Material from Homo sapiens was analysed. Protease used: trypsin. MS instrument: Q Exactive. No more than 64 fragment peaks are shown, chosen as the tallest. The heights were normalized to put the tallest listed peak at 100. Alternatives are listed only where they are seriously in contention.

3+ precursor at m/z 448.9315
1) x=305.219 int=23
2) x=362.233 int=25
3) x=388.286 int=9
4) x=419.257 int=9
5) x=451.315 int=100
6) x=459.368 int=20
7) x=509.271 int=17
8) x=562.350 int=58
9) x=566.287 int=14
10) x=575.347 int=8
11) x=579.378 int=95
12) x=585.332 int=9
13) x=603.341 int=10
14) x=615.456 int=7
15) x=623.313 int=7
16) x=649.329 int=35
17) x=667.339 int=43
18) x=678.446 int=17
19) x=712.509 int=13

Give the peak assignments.
451.32,y1 +K[+304.2071]
579.38,y2 +Q
678.45,y3 +V
362.23,b1 +[+304.2071]-G
509.27,b2 +M[+15.9949]
566.29,b3 +G
667.34,b4 +T
562.35,y2-NH3
603.34,b4-CH4SO
649.33,b4-H2O

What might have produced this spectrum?
[+304.2071]-GM[+15.9949]GTVQK[+304.2071]
Assignment confidence: confident